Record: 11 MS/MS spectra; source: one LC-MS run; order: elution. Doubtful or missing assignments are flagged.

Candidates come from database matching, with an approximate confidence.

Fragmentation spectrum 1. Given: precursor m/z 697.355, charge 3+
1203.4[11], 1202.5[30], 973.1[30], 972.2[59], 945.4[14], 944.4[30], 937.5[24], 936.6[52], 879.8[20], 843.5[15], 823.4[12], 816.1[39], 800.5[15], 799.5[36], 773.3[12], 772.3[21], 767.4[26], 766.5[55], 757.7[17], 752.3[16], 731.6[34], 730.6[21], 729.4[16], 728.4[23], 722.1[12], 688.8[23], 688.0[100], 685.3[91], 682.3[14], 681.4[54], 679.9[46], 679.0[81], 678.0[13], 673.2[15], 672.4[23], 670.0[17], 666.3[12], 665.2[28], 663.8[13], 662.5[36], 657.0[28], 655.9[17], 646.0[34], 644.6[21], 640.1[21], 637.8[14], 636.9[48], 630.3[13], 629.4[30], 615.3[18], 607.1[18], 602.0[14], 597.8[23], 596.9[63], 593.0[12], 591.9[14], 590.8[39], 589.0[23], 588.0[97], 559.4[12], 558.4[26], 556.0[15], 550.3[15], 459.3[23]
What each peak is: y5+ at 558.4; y6+ at 629.4; y7+ at 728.4; y8+ at 799.5; b13++ at 646.0; b14++ at 681.4; b16++ at 766.5; b18++ at 879.8; b19++ at 936.6; b20++ at 972.2; b13-H2O++ at 636.9; y4+ or b5+ at 459.3; y16++ or b17++ at 816.1; y5+ isotope at 559.4; y6+ isotope at 630.3; y8+ isotope at 800.5
Potential peptides:
- RGSSAAEDEQSTAAVAVQLAK via the M+1 peak	almost certain
Mods: none
Elemental formula: C85H145N27O34
Theoretical neutral mass: 2088.0447 Da

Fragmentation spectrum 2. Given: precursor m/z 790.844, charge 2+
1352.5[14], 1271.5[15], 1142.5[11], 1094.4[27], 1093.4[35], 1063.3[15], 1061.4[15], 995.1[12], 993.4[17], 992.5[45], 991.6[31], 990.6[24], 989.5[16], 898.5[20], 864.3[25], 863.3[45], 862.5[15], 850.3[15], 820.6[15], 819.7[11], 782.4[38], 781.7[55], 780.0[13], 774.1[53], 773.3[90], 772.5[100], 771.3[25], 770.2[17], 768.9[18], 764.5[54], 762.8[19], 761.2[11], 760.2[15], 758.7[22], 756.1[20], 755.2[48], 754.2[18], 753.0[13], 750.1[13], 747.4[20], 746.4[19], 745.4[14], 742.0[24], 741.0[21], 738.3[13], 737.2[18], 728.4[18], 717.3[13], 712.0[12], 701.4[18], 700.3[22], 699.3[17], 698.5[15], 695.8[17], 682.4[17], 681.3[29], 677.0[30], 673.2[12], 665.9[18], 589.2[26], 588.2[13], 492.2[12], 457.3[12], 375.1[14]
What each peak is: y3+ at 457.3; y5+ at 700.3; y6+ at 863.3; y7+ at 992.5; y8+ at 1093.4; b5+ at 588.2; b6+ at 717.3; b6-H2O+ at 699.3; precursor-H2O++ at 781.7; y6+ isotope at 864.3; y7+ isotope at 993.4; y8+ isotope at 1094.4
Potential peptides:
- EVEETEYNEFYK via the M+1 peak	more likely than not
- EVEETEYN[Deamidated]EFYK	less likely
Either deamidation, or the instrument picked a heavier isotope.

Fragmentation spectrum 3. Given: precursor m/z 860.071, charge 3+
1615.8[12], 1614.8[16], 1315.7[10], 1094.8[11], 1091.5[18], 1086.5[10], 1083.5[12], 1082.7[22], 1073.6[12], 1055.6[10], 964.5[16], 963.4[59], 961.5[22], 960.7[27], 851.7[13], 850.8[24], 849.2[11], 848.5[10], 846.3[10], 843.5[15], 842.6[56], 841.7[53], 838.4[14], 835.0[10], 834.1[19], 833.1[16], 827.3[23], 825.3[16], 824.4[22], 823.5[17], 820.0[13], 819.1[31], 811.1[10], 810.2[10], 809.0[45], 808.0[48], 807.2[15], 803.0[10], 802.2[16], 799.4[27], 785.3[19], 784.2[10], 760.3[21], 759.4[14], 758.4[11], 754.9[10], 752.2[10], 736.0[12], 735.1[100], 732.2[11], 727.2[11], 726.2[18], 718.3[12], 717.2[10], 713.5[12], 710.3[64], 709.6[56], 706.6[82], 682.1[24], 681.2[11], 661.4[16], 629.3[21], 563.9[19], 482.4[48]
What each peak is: y6+ at 681.2; y7+ at 752.2; y10+ at 963.4; y10++ at 482.4; y11++ at 563.9; y16++ at 846.3; y21++ at 1082.7; b8+ at 785.3; b11+ at 1086.5; b14++ at 726.2; b15+ at 1614.8; b15++ at 808.0; y9-NH3+ at 849.2; a6+ at 629.3; y10+ isotope at 964.5; b15+ isotope at 1615.8
Potential peptides:
- VSNLNEGATSLHDLYPGGATTC[Carbamidomethyl]GSR via the M+1 peak	highly likely
Mods: carbamidomethylation on C22
Elemental formula: C106H169N33O40S
Theoretical neutral mass: 2576.1925 Da

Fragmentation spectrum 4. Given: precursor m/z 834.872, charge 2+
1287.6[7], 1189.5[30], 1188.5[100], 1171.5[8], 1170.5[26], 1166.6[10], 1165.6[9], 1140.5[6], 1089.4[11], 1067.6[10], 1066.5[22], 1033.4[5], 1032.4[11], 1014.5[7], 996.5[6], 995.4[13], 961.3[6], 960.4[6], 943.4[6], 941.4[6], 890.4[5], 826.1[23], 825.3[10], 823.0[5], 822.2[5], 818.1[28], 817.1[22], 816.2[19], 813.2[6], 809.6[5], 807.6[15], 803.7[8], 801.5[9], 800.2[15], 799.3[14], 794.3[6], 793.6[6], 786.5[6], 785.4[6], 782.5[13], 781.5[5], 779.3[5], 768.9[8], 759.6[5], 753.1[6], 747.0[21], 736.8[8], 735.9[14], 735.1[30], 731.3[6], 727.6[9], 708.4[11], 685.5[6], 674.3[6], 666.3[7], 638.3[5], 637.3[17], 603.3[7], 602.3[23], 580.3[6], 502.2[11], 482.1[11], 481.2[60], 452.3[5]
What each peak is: y4+ at 481.2; y5+ at 580.3; y6+ at 637.3; y7+ at 708.4; y8+ at 779.3; y10+ at 995.4; y11+ at 1066.5; y14++ at 685.5; y16++ at 799.3; b6+ at 603.3; b7+ at 674.3; b9+ at 890.4; b10+ at 961.3; b11+ at 1032.4; b12+ at 1089.4; b13+ at 1188.5; b10-H2O+ at 943.4; b11-H2O+ at 1014.5; b13-H2O+ at 1170.5; precursor-H2O++ at 826.1; y4+ isotope at 482.1; y6+ isotope at 638.3; y10+ isotope at 996.5; b11+ isotope at 1033.4; y11+ isotope at 1067.6; b13-H2O+ isotope at 1171.5; b13+ isotope at 1189.5
Potential peptides:
- ALDGDMATDAAGVPMPH	almost certain
Mods: none
Elemental formula: C69H109N19O25S2
Theoretical neutral mass: 1667.7283 Da

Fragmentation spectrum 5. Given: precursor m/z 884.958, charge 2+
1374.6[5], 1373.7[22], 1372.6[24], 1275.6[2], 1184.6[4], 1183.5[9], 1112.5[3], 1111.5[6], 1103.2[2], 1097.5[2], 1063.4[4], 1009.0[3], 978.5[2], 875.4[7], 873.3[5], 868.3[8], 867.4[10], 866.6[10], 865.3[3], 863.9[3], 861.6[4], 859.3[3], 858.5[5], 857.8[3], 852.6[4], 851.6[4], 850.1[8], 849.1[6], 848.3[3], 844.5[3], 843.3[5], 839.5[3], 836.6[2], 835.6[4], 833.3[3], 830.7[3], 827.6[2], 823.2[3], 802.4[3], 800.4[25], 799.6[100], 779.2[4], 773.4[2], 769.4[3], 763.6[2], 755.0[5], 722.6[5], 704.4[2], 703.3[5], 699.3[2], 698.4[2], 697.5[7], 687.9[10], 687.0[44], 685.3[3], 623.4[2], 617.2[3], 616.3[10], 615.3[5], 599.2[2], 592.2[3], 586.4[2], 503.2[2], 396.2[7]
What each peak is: y12+ at 1275.6; y13+ at 1372.6; y16++ at 799.6; b5+ at 396.2; b9+ at 850.1; b11+ at 978.5; y10-H2O+ at 1063.4; b8+ or y13++ at 687.0; y13+ isotope at 1373.7
Potential peptides:
- VAPGAPPPYAGALDC[Carbamidomethyl]ALK via the M+1 peak	less likely

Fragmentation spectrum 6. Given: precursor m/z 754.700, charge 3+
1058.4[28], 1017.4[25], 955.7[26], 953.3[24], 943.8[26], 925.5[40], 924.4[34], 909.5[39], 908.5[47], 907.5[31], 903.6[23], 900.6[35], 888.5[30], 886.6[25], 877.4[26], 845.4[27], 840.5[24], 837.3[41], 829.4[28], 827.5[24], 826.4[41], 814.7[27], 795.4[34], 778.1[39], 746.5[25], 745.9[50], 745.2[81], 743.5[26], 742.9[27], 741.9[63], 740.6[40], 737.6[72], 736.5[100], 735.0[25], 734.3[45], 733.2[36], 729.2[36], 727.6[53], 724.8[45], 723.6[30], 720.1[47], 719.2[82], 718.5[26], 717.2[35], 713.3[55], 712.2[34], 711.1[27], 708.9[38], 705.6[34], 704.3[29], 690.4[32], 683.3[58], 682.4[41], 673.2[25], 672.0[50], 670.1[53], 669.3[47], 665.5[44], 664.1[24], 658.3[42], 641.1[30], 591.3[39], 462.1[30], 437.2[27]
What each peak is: y4+ at 462.1; y5+ at 591.3; y6+ at 690.4; y7+ at 837.3; y8+ at 924.4; y11++ at 658.3; y12++ at 708.9; b6+ at 682.4; b7+ at 845.4; b11++ at 669.3; b12++ at 713.3; b15++ at 900.6; b16++ at 943.8
Potential peptides:
- ENEPIVYTYEVSFVESDIK via the M+1 peak	highly likely
Mods: none
Elemental formula: C103H153N21O36
Theoretical neutral mass: 2260.0787 Da

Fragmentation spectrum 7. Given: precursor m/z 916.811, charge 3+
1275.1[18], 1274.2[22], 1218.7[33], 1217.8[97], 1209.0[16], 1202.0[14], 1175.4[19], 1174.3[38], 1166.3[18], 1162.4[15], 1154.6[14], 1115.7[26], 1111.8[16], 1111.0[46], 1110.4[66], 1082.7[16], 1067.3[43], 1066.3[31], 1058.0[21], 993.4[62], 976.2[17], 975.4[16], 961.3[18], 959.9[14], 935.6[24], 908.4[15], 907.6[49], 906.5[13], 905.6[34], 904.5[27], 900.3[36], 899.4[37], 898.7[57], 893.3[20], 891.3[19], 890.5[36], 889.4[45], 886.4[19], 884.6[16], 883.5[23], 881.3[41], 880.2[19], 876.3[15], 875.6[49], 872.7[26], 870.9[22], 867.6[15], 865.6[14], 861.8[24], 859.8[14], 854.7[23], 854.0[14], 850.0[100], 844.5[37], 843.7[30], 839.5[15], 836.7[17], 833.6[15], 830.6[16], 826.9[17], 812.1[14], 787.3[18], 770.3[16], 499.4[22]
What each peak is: y14++ at 854.0; y15++ at 935.6; y16++ at 993.4; y17++ at 1066.3; y19++ at 1174.3; y20++ at 1217.8; y20+++ at 812.1; y21++ at 1274.2; b15++ at 875.6; y7-NH3+ at 883.5; y9+ or y18++ at 1110.4; y7-NH3+ isotope at 884.6
Potential peptides:
- SILSQSFDYNYGDFIPVLRPFLR via the M+1 peak	almost certain
Mods: none
Elemental formula: C130H191N31O35
Theoretical neutral mass: 2746.4119 Da

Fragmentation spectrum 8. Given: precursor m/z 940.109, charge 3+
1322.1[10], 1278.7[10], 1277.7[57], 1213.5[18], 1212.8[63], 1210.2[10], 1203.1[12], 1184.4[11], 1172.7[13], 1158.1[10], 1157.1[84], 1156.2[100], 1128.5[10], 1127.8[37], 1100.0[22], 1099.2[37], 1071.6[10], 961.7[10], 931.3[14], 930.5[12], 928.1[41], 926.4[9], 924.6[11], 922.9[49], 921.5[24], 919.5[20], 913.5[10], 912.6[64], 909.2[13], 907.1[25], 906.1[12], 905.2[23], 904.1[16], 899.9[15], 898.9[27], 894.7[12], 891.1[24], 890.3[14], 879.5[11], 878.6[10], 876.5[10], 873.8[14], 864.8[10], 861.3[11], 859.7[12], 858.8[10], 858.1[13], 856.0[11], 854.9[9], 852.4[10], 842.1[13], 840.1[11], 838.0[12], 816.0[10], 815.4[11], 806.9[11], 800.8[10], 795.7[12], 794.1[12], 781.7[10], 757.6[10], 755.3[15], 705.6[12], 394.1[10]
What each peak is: y14++ at 854.9; y18++ at 1099.2; y19++ at 1127.8; y20++ at 1156.2; y21++ at 1212.8; b3+ at 394.1; b14++ at 781.7; b15++ at 838.0; b16++ at 873.8; b23++ at 1322.1; y7-NH3+ at 926.4; b8-H2O+ at 815.4
Potential peptides:
- TYELGGPDIYTVHDLAEMM[Oxidation]FETIR via the M+1 peak	about even
- TYELGGPDIYTVHDLAEM[Oxidation]MFETIR via the M+1 peak	about even
These differ only in where the modification sits.

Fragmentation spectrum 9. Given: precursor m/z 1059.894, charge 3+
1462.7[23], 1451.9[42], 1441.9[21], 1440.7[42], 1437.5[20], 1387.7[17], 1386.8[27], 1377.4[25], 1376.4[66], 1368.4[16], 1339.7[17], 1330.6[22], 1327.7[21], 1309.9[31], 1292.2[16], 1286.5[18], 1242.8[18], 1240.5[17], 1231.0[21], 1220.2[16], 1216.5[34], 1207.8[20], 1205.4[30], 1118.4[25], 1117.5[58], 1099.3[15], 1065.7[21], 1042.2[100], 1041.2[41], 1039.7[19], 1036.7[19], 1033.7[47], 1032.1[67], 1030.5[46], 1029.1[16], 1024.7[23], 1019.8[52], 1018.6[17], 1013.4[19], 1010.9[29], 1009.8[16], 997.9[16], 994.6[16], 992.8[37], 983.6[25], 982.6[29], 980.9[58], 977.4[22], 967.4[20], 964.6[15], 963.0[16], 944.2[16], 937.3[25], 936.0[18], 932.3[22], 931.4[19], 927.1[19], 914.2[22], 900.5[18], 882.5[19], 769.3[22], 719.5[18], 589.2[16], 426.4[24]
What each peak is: y8+ at 931.4; y10+ at 1117.5; y11+ at 1216.5; y19++ at 1019.8; y26++ at 1376.4; b4+ at 426.4; b7+ at 769.3; b8+ at 882.5; b12+ at 1240.5; b14+ at 1440.7; b19++ at 980.9; b20++ at 1030.5; b24++ at 1231.0; b28++ at 1451.9; b13+ or y25++ at 1327.7; y10+ isotope at 1118.4
Potential peptides:
- IVNVPFVIADATSLTQAGYVGEDVESILQK via the M+1 peak	highly likely
Mods: none
Elemental formula: C143H230N34O47
Theoretical neutral mass: 3175.6653 Da

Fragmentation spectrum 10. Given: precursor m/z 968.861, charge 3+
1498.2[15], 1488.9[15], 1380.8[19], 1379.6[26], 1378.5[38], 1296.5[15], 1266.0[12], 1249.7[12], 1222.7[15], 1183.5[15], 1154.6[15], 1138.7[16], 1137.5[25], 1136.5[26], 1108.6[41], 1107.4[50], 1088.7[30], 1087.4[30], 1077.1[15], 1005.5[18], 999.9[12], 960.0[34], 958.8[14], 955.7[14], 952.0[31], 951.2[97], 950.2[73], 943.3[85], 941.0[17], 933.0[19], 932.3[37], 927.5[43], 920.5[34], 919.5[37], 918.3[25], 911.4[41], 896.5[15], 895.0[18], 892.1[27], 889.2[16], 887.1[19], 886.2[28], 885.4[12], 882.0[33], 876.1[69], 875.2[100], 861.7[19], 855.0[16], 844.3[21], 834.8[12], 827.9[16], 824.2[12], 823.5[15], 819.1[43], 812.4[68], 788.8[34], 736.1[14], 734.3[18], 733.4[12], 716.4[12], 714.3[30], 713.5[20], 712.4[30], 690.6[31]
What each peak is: y6+ at 712.4; y7+ at 875.2; y9+ at 1136.5; y14++ at 812.4; y17++ at 933.0; y22++ at 1138.7; b13+ at 1222.7; b16++ at 733.4; b25++ at 1266.0; b21-H2O++ at 1005.5; b15+ or b27++ at 1378.5; y7+ isotope at 876.1
Potential peptides:
- TPFPPSLVAGALAGVSSTLC[Carbamidomethyl]TYPLELIK via the M+2 peak	highly likely
Mods: carbamidomethylation on C20
Elemental formula: C134H216N30O39S
Theoretical neutral mass: 2901.5562 Da

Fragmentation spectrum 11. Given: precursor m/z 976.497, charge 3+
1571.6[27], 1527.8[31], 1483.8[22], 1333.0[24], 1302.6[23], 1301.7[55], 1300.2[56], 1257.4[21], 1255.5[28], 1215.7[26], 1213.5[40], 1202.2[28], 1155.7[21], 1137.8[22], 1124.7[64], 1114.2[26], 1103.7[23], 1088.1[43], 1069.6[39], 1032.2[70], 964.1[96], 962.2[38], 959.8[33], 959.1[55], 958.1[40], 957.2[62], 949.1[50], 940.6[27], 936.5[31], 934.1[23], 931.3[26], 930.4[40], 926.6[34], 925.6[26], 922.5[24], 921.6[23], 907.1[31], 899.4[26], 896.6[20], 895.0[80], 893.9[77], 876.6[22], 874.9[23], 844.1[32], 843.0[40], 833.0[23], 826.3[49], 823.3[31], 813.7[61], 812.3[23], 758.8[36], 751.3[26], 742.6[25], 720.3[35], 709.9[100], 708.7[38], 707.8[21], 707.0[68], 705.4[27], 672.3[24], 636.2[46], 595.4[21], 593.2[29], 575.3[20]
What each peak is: y5+ at 593.2; y7+ at 751.3; y12+ at 1300.2; b11+ at 930.4; b14+ at 1213.5; b15++ at 636.2; b17++ at 707.0; b19++ at 813.7; b24++ at 1088.1; b29++ at 1333.0; b13+ or b25-H2O++ at 1114.2; b11+ isotope at 931.3
Potential peptides:
- SAGIASDVAASALVGAANVFGTMIASSLMDK via the M+2 peak	about even
- FMVLTIGAPVFNLDGEVLGMIDWFSR	less likely
More than one peptide fits the precursor and some of the fragments.

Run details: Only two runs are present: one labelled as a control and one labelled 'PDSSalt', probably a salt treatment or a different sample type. Peptides were generated by digestion with trypsin. Method used for fragmentation: CID. Fragments were measured at unit resolution, so match them within 0.5 m/z.